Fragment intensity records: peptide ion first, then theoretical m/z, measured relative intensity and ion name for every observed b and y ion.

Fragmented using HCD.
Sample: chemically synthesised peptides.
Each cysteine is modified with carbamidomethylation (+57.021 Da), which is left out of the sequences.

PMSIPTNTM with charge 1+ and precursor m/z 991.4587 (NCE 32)
229.101	17	b2
251.106	6	y2
316.133	56	b3
365.149	10	y3
429.217	8	b4
466.197	4	y4
563.249	100	y5
676.333	7	y6

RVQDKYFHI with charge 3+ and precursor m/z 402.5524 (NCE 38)
132.102	19	y1
192.621	2	b3(2+)
256.177	58	b2
269.161	90	y2
384.235	36	b3
395.714	14	b6(2+)
416.229	18	y3
469.248	4	b7(2+)
499.262	100	b4
537.778	2	b8(2+)
579.293	7	y4
627.357	32	b5
707.388	2	y5
790.421	6	b6
937.489	2	b7

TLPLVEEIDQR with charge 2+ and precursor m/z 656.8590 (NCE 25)
215.139	5	b2
303.178	6	y2
418.204	2	y3
531.289	2	y4
549.793	100	y9(2+)
660.331	3	y5
789.374	9	y6
888.442	10	y7
1001.526	2	y8
1098.579	16	y9

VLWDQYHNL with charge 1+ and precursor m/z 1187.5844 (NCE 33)
213.160	10	b2
246.145	9	y2
383.204	100	y3
399.239	6	b3
514.266	14	b4
546.267	20	y4
642.325	22	b5
674.326	11	y5
789.353	11	y6
805.388	23	b6
942.447	40	b7
975.432	13	y7
1056.490	32	b8

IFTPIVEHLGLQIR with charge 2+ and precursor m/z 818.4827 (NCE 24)
175.119	7	y1
261.160	16	b2
288.203	3	y2
362.207	13	b3
416.262	4	y3
459.260	2	b4
529.346	2	y4
532.814	3	y9(2+)
586.367	12	y5
637.883	100	y11(2+)
671.413	3	b6
688.406	57	y12(2+)
699.451	6	y6
761.941	10	y13(2+)
836.510	14	y7
937.514	3	b8
965.553	17	y8
1050.598	4	b9
1064.621	11	y9
1177.705	2	y10
1274.758	30	y11
1375.806	8	y12

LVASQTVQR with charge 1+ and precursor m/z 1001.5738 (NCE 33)
175.119	100	y1
213.160	14	b2
284.197	21	b3
303.178	17	y2
402.246	13	y3
499.287	16	b5
600.335	37	b6
699.404	21	b7
718.384	14	y6
789.421	15	y7
827.462	13	b8

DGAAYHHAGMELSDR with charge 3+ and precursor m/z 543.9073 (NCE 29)
173.056	58	b2
175.119	20	y1
244.093	54	b3
245.635	2	y4(2+)
290.146	2	y2
315.130	11	b4
375.676	4	y6(2+)
376.659	8	b7(2+)
377.178	22	y3
412.178	5	b8(2+)
439.705	1	y8(2+)
440.688	17	b9(2+)
490.262	31	y4
508.235	29	y9(2+)
570.730	18	b11(2+)
576.764	57	y10(2+)
615.252	2	b6
619.305	27	y5
627.272	4	b12(2+)
658.296	49	y11(2+)
693.815	100	y12(2+)
728.302	2	b14(2+)
729.333	42	y13(2+)
750.345	11	y6
752.311	6	b7
757.844	10	y14(2+)
807.367	36	y7
823.348	1	b8
878.404	36	y8
880.370	6	b9
1015.463	30	y9

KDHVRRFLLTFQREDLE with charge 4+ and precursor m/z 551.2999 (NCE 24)
148.060	59	y1
261.145	6	y2
422.919	4	b10(3+)
514.628	2	b12(3+)
566.662	2	b13(3+)
609.676	2	b14(3+)
633.875	4	b10(2+)
648.018	71	b15(3+)
653.690	2	y15(3+)
685.713	100	b16(3+)
692.032	4	y16(3+)
707.409	2	b11(2+)
789.374	4	y6